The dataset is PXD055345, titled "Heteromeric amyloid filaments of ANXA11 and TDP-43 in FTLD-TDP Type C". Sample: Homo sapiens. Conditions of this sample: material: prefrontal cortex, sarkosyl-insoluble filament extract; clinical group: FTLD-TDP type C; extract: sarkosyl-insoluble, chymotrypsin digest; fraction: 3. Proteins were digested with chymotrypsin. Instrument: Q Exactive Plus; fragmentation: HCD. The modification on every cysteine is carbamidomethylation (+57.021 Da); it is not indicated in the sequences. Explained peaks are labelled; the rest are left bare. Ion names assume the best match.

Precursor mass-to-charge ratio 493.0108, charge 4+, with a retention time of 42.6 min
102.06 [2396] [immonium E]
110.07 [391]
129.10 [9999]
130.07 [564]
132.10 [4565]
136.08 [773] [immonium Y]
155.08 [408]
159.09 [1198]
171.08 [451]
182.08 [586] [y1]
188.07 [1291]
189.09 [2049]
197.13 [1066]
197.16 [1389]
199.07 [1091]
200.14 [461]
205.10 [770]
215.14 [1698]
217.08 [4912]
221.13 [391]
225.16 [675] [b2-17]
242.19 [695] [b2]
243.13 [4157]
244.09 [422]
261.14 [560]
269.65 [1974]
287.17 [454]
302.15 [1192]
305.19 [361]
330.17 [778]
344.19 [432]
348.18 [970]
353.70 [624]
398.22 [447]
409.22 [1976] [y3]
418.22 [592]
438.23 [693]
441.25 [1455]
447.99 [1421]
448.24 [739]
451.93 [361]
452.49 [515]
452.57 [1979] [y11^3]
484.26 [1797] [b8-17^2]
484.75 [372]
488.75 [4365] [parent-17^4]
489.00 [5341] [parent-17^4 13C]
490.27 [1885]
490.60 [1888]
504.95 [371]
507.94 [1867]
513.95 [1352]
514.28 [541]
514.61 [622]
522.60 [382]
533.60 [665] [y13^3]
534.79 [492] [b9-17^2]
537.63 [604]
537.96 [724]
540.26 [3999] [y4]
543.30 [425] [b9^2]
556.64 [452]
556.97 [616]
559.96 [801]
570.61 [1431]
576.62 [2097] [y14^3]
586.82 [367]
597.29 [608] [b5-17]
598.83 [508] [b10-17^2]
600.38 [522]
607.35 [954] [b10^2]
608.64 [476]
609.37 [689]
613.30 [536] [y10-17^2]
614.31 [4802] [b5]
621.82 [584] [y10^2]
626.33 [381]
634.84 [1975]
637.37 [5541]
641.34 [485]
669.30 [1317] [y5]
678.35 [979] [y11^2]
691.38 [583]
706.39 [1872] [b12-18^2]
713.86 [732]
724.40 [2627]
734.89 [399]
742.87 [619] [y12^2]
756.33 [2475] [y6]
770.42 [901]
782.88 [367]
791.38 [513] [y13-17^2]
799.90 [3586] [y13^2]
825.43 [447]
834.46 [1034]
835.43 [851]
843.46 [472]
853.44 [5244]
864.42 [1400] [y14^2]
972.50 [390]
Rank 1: KLENELRTTKSEMARY
Chance of being right: 99%
Mods: none; Chemical formula: C83H141N25O28S; Calculated mass: 1968.0099 Da; Explained intensity: 35%; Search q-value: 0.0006; Protein's organism: Homo sapiens; Peptide ends: one end was not made by the enzyme; Stretches of unproven order: K1-L2, R7-T9, A14-R15